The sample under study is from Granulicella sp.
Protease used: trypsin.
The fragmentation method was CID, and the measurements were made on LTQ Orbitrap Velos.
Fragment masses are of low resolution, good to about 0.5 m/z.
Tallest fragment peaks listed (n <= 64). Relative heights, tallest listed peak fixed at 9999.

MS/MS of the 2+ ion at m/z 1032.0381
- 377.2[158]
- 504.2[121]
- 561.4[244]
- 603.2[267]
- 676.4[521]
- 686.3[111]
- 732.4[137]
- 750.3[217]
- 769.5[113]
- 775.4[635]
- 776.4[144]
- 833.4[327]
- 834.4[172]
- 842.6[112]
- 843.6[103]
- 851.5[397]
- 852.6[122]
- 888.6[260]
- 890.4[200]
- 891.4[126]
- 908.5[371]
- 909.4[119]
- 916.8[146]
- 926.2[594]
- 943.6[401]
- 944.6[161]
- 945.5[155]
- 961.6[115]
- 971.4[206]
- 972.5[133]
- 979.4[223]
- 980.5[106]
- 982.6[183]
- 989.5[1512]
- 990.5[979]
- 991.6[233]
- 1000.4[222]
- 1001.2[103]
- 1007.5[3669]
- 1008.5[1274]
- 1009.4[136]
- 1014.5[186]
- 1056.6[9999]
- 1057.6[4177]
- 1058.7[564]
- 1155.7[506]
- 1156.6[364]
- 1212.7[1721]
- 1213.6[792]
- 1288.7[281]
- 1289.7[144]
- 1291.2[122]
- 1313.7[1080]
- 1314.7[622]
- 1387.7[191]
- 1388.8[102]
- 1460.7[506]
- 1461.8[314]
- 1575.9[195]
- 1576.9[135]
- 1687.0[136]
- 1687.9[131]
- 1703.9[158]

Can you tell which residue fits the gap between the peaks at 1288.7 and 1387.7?
Delta = 99.0; match: valine (V) (residue mass 99.1).

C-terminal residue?
Arginine, R.

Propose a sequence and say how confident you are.
* VLM(ox)QDFTGVPAIVDLAAMR (very high)

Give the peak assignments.
y3: 377.2
y5: 561.4
y6: 676.4
y7: 775.4
y8: 888.6
y10: 1056.6
y11: 1155.7
y12: 1212.7
y13: 1313.7
y14: 1460.7
y17^2: 926.2
b5: 603.2
b6: 750.3
b7: 851.5
b8: 908.5
b9: 1007.5
b12: 1288.7
b13: 1387.7
b7-H2O: 833.4
b9-H2O: 989.5
a9: 979.4
y7 M+1: 776.4
b7 M+1: 852.6
b8 M+1: 909.4
b9 M+1: 1008.5
y10 M+1: 1057.6
y11 M+1: 1156.6
y12 M+1: 1213.6
b12 M+1: 1289.7
y13 M+1: 1314.7
b13 M+1: 1388.8
y14 M+1: 1461.8

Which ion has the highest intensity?
That's y10 at m/z 1056.6, in other words the last 10 residues (PAIVDLAAMR), charge 1+.